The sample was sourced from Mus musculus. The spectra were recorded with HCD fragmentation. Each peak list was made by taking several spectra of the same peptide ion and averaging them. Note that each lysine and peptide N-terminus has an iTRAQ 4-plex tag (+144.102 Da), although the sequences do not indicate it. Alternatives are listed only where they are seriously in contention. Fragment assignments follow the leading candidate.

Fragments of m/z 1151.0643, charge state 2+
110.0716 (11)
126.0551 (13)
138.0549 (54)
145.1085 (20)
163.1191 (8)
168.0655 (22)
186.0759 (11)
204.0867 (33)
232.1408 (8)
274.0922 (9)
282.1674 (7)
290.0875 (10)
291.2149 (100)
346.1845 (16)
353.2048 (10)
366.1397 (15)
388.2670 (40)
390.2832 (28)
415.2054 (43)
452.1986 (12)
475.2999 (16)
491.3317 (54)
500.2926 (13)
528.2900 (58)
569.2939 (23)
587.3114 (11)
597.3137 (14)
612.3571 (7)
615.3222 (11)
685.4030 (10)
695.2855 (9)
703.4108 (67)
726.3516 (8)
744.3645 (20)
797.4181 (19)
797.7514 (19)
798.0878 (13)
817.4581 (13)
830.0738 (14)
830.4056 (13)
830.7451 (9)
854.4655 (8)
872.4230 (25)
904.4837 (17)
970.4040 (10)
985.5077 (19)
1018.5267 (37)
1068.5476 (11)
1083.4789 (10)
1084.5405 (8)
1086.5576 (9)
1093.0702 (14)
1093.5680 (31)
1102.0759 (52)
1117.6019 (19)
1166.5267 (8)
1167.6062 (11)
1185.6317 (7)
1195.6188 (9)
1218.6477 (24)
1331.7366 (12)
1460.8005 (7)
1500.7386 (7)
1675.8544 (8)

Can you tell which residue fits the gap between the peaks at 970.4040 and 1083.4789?
It works out to 113.0749, which fits leucine or isoleucine (L/I) (residue mass 113.0841).

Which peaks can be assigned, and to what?
y1+ +K	291.21
y2+ +V	390.28
y3+ +T	491.33
y5+ +PD	703.41
y6+ +N	817.46
y7+ +S	904.48
y8+ +N	1018.53
y9+ +V	1117.60
y10+ +T	1218.65
y11+ +L	1331.74
y14+ +SEQ	1675.85
b1+ +S	232.14
b2+ +N	346.18
b7+	970.40
b8+ +L	1083.48
y5-H2O+	685.40
b3-H3PO4+	415.21
b4-H3PO4+	528.29
b5-H3PO4+	615.32
b5-H2O+	695.29
b6-H3PO4+	744.36
b7-H3PO4+	872.42
b8-H3PO4+	985.51
b9-H3PO4+	1086.56
b9-H2O+	1166.53
b10-H3PO4+	1185.63
b13-H3PO4+	1500.74
precursor-H3PO4++	1102.08
cleaved tag	145.11

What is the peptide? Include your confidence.
  SNS(ph)LSEQLTVNSNPDTVK (prob. 99%)

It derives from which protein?
FK506-binding protein 15 (Fkbp15, Q6P9Q6), residues 342 to 359.

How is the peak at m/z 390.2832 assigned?
m/z 390.2832 is assigned as y2+, that is, the last 2 residues (VK), charge 1+.